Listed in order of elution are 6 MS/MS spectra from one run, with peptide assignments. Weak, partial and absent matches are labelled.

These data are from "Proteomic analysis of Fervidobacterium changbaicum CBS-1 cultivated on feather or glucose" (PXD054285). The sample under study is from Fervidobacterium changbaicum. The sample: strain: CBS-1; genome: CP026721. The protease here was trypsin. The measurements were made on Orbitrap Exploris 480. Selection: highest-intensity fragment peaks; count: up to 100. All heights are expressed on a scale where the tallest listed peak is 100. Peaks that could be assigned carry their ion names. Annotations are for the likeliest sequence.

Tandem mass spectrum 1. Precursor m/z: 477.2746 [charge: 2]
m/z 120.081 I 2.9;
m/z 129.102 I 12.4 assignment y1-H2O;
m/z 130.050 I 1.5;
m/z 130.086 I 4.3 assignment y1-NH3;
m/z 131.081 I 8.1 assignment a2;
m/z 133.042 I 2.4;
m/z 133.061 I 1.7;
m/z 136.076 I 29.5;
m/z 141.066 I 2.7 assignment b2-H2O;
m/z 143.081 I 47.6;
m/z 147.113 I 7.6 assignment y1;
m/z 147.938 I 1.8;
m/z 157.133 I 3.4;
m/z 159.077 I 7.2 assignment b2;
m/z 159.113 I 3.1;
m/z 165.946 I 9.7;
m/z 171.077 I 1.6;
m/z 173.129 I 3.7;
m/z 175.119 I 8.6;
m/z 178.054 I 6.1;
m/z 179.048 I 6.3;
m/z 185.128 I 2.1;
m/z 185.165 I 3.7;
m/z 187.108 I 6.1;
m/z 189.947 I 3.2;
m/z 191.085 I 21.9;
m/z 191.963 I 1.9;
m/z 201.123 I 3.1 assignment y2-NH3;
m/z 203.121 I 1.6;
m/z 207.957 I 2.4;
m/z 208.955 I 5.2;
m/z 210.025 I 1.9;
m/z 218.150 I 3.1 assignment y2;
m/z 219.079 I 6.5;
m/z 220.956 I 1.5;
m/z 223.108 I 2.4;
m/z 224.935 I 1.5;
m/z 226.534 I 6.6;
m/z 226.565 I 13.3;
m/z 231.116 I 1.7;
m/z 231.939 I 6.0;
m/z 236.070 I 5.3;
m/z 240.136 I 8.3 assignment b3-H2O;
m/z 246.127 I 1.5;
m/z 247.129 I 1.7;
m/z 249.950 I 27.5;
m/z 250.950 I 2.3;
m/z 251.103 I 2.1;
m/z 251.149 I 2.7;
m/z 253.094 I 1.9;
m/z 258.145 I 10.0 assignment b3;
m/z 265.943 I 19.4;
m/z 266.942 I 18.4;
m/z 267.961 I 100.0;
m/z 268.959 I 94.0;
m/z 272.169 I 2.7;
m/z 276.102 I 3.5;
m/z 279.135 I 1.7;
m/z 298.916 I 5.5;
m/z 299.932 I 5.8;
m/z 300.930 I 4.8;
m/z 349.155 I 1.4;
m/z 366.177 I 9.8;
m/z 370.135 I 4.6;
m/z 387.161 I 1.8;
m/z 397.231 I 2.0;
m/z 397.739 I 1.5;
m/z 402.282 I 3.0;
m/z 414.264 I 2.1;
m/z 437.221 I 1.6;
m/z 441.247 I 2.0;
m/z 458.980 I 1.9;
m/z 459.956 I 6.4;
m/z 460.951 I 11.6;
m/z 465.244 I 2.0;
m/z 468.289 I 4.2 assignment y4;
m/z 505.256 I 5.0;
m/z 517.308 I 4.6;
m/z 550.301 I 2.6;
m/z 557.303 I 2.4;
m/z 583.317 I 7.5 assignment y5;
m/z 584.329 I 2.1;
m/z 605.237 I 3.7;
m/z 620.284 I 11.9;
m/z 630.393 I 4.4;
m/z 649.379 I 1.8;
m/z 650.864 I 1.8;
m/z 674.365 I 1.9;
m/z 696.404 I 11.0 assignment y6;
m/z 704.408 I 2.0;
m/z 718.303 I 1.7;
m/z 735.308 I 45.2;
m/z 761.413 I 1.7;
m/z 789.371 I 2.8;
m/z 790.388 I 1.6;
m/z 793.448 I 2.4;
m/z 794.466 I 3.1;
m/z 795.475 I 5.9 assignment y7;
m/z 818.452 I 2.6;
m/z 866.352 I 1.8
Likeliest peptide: GTVIDHIAK
Match confidence: high
Modified residues: none; Monoisotopic mass: 952.5342 Da; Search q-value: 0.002; Cleavage: one end was not made by the enzyme

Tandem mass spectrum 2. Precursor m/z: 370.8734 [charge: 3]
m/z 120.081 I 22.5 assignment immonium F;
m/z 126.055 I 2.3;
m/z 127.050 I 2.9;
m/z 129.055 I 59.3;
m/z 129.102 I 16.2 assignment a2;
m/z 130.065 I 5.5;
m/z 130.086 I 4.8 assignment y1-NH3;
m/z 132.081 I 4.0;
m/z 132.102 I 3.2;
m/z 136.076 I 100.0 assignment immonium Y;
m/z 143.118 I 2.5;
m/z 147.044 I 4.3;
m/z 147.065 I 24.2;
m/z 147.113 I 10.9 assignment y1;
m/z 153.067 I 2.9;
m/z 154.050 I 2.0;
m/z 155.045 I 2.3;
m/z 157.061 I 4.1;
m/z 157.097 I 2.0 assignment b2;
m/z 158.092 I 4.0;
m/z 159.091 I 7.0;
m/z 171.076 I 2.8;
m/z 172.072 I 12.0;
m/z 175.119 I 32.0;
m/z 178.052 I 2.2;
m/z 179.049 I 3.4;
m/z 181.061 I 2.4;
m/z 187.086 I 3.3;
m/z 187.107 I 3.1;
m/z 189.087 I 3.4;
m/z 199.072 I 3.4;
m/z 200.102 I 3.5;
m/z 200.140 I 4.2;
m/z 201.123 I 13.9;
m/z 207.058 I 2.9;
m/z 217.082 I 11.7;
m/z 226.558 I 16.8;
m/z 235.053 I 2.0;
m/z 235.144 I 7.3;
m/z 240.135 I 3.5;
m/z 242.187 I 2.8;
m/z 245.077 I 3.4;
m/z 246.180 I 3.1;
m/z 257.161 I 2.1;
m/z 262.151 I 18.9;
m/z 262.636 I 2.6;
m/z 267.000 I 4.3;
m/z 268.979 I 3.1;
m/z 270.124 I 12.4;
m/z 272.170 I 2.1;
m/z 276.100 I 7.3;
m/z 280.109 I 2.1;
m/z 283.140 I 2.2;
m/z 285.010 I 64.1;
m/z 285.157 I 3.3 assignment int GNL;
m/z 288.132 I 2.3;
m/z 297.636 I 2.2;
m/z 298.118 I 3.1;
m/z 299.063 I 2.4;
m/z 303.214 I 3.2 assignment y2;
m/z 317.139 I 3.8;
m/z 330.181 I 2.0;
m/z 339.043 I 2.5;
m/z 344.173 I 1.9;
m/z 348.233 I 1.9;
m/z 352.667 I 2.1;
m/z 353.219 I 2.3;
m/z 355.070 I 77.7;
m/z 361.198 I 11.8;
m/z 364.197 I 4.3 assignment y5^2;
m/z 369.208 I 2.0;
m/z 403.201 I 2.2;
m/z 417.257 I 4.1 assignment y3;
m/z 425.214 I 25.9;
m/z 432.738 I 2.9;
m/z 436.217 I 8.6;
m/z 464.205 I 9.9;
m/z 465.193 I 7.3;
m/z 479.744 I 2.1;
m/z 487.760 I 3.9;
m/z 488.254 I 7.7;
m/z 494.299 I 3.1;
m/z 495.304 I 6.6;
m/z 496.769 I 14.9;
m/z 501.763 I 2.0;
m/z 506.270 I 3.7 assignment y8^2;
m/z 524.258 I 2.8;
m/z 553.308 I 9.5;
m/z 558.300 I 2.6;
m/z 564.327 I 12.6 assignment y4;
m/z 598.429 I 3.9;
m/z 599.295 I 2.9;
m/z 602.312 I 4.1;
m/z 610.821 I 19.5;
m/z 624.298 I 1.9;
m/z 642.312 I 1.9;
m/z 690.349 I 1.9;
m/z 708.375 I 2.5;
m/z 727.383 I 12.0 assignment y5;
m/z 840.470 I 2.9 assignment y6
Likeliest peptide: VGNLYFNRK
Match confidence: very high
Modified residues: none; Monoisotopic mass: 1109.5982 Da; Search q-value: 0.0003; Cleavage: one end was not made by the enzyme

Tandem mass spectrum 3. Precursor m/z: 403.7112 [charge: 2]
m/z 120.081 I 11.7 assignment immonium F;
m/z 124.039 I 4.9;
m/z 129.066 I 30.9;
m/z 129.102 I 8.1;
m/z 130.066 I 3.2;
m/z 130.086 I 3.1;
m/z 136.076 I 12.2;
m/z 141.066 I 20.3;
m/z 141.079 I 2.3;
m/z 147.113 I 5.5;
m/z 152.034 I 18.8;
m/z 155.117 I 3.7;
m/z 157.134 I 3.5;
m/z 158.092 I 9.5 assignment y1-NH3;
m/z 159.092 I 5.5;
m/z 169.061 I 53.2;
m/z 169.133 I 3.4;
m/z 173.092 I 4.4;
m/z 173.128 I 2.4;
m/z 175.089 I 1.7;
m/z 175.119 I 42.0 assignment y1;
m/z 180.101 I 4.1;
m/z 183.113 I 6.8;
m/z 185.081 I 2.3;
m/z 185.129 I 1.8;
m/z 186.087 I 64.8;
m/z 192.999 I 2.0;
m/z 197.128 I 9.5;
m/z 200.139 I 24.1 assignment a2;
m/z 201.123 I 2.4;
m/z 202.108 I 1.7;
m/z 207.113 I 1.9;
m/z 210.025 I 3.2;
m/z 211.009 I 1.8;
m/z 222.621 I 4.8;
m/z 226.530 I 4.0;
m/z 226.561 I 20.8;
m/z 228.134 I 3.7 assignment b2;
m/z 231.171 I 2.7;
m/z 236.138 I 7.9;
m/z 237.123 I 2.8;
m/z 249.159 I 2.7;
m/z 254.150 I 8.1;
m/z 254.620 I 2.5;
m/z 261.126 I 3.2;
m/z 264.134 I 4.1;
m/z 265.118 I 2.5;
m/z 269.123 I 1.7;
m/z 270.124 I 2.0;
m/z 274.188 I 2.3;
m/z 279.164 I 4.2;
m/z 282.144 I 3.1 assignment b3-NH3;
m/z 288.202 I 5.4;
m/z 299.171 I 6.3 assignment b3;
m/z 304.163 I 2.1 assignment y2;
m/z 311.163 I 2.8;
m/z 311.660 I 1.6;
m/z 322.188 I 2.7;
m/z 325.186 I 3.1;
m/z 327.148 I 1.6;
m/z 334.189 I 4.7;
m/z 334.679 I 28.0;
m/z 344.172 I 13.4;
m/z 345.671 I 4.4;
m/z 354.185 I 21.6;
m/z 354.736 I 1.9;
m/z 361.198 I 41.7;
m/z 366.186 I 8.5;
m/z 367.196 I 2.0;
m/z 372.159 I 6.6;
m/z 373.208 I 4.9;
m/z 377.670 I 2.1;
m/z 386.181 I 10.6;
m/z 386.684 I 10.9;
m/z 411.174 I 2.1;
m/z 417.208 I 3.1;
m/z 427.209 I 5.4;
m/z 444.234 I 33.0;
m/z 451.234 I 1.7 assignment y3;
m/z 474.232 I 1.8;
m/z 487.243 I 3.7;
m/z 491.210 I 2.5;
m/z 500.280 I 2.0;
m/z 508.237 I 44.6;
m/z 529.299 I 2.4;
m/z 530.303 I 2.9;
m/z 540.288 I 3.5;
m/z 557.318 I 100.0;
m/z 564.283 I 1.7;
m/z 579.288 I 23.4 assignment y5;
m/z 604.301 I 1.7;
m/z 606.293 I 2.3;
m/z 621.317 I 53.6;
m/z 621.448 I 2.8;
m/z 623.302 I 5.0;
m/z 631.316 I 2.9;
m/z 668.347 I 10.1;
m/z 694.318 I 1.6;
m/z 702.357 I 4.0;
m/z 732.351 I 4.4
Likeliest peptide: NLAGFER
Match confidence: very low

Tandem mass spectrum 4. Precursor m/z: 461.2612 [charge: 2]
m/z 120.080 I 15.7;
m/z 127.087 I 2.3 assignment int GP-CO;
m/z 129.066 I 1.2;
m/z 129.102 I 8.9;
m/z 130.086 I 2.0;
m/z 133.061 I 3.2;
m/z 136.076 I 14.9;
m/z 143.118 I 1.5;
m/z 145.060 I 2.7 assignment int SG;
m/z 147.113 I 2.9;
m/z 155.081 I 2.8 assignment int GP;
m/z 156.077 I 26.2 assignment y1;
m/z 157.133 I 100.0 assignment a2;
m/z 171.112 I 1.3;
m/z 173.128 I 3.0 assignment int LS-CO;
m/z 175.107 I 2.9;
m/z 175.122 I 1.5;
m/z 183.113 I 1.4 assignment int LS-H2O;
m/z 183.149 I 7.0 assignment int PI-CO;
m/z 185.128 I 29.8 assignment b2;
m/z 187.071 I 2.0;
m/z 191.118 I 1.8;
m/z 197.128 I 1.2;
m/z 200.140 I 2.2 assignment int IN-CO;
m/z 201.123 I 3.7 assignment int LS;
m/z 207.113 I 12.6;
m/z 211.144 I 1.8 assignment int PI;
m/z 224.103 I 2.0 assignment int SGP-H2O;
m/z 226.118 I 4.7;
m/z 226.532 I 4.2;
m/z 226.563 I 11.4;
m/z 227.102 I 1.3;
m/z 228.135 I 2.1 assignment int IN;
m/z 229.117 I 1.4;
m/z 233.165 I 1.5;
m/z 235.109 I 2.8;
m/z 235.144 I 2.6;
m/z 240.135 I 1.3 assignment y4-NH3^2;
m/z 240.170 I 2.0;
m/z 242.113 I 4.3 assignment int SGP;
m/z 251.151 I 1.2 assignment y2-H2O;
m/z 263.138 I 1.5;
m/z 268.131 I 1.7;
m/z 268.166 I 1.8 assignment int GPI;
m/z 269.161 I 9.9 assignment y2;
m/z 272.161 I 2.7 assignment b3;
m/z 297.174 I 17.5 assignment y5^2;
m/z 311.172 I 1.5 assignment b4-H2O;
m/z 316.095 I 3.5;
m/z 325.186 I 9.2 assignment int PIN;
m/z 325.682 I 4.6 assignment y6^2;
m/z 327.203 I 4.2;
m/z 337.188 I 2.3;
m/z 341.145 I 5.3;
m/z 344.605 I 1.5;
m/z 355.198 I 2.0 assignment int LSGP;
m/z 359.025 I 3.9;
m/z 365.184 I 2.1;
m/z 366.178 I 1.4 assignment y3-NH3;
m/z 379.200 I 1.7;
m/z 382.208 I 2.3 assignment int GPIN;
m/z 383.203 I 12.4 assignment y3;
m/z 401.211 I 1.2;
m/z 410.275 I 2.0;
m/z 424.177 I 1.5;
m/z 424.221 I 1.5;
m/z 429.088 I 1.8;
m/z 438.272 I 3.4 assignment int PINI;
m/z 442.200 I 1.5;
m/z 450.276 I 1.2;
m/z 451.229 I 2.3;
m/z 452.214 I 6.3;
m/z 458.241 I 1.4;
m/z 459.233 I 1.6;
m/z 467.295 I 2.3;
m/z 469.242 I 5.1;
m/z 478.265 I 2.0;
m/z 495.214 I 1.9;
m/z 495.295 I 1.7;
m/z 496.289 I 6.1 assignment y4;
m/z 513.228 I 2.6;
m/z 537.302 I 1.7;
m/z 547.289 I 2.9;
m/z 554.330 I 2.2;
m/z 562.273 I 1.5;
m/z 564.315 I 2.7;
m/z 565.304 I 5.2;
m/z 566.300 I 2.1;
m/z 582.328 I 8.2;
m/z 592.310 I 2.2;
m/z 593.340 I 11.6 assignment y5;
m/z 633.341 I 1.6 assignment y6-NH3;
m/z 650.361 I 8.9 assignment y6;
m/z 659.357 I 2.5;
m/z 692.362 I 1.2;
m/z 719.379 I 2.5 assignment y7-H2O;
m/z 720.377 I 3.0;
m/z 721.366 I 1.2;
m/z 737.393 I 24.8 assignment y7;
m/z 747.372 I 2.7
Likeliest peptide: ALSGPINIH
Match confidence: very high
Modified residues: none; Monoisotopic mass: 920.5080 Da; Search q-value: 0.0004; Cleavage: one end was not made by the enzyme

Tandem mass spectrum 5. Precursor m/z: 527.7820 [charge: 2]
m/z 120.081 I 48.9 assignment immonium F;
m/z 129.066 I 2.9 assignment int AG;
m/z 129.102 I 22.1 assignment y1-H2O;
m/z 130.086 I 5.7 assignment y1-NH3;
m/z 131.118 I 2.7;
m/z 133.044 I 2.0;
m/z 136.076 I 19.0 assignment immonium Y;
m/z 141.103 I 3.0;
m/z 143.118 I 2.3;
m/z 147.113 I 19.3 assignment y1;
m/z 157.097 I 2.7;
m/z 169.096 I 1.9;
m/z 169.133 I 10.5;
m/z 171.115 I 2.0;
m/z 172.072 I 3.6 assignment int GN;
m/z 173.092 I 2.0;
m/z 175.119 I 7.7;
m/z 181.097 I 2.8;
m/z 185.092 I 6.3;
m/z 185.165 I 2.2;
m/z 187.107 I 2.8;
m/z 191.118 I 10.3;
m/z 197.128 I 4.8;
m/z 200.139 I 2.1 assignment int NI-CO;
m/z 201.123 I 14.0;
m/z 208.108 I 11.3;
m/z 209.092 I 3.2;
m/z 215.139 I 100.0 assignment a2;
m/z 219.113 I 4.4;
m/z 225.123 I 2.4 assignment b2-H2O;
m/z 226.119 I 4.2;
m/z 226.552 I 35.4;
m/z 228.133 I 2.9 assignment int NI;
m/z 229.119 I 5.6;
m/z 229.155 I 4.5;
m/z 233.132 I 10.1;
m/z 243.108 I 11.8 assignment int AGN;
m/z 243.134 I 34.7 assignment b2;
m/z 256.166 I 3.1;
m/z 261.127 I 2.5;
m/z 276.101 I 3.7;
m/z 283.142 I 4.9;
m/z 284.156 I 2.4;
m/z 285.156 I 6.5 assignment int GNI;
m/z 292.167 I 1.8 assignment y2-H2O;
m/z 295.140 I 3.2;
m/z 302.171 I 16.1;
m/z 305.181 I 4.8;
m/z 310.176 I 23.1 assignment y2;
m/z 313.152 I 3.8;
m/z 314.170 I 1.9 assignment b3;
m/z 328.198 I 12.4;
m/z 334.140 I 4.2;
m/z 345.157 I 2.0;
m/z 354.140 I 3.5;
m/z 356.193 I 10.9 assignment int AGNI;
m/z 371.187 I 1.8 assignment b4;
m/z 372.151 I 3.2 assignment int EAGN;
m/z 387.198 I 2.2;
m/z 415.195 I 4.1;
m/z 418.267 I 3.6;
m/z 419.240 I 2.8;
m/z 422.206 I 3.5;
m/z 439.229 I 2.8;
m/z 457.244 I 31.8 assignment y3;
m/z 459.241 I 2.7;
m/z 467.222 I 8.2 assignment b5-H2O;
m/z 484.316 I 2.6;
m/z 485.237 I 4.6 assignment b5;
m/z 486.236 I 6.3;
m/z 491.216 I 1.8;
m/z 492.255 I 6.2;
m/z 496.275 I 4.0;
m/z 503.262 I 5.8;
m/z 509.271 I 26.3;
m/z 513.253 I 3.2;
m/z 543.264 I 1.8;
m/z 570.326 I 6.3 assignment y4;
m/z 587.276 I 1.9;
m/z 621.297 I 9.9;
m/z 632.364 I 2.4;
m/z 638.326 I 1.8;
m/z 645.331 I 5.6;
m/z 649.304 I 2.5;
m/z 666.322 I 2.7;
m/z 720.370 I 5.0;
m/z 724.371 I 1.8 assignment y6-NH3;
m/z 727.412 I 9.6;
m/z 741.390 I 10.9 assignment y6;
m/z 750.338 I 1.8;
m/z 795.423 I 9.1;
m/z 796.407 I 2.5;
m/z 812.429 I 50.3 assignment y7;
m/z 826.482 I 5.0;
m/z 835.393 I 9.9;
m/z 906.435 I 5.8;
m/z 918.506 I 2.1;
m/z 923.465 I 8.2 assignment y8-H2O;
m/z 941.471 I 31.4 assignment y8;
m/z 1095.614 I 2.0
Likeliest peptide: IEAGNIFYK
Match confidence: very high
Modified residues: none; Monoisotopic mass: 1053.5495 Da; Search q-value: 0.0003; Cleavage: one end was not made by the enzyme

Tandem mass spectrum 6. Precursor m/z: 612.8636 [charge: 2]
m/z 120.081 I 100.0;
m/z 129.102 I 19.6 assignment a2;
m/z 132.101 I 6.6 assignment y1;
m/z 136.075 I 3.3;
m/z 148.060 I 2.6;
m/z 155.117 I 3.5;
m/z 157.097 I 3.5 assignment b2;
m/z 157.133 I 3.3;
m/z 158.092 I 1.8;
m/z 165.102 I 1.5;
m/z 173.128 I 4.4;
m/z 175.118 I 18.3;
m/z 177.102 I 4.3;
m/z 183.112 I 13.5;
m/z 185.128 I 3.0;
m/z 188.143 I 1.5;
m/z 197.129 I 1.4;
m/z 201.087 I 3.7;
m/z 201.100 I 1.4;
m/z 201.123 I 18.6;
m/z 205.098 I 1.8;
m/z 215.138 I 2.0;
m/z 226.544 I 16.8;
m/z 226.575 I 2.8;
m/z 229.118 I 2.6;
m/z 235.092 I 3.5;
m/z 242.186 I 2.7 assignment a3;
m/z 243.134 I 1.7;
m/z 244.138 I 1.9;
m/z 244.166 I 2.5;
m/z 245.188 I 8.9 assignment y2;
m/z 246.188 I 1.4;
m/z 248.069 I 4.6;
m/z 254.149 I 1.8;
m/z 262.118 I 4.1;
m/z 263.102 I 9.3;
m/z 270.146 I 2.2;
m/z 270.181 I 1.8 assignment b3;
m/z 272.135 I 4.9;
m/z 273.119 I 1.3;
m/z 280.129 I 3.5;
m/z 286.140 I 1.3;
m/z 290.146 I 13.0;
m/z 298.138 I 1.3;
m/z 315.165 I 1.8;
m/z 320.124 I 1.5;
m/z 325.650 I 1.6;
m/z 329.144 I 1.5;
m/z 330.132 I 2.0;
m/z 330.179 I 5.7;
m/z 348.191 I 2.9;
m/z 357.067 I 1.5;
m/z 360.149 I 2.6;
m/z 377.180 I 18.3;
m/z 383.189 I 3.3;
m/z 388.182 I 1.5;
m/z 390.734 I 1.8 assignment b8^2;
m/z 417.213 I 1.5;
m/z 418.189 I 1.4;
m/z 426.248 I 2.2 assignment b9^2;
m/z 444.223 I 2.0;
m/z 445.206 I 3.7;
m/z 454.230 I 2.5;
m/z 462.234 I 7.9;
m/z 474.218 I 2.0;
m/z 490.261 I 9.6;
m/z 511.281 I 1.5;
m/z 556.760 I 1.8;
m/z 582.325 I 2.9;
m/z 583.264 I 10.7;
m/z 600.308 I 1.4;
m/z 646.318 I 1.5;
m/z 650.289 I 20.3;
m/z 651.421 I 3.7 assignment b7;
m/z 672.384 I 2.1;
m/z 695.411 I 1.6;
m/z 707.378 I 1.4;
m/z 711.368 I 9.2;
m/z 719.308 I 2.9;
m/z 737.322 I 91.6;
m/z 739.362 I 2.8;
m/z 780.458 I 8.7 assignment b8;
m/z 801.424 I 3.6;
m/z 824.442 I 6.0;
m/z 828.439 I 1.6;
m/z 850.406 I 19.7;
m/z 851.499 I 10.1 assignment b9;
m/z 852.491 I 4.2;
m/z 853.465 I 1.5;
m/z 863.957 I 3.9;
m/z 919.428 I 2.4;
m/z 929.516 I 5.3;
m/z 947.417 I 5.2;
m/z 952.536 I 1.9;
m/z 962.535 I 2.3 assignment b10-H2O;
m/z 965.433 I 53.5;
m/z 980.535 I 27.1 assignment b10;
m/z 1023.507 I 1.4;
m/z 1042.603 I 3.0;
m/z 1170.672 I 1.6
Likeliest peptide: GVIKPGVEAEII
Match confidence: moderate